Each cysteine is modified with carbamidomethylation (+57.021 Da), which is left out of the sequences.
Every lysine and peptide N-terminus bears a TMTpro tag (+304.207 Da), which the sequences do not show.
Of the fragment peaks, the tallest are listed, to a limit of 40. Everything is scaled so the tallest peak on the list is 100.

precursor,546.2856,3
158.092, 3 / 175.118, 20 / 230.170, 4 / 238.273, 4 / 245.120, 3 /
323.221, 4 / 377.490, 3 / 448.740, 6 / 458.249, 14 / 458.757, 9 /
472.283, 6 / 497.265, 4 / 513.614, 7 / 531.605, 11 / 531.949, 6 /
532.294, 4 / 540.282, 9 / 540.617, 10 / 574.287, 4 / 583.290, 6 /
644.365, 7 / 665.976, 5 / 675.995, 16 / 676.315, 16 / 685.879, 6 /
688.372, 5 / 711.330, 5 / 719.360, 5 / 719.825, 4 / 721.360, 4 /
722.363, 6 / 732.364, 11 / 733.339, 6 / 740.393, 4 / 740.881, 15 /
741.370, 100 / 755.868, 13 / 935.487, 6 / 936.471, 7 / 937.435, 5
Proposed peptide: STNDRDATPLSR - 90%
Mods: only the fixed ones
Chemical formula: C60[13C]7H114N20[15N]2O25
Calculated monoisotopic mass: 1635.8501 Da
Matched intensity: 50%
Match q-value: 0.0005
Source protein: Nucleosome-remodeling factor subunit BPTF (BPTF, Q12830)
Location: 1386-1397
Protein's organism: Homo sapiens
Residues the ladder does not order: S1-D4, R5-D6, A7-T8, P9-L10
Explained peaks:
158.092: y1-NH3
175.118: y1
245.120: y2-NH3
458.249: y8 2+
472.283: y4
540.282: prec-H2O 3+
540.617: prec-NH3 3+
574.287: b8-H2O 2+
583.290: b8 2+
644.365: y6
688.372: b10 2+
722.363: b4
741.370: y7-H2O

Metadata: The study's record names Homo sapiens and Bos taurus. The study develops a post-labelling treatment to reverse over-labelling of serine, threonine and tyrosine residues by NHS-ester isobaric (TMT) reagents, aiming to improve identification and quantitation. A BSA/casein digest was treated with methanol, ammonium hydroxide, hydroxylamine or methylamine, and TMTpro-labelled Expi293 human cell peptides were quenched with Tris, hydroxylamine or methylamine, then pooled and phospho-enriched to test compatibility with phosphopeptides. The sample: strain: Expi293; material: cell line tryptic peptides; treatment: Tris quench. Digest: trypsin. Mass spectrometer: Orbitrap Ascend. Fragmentation method: HCD.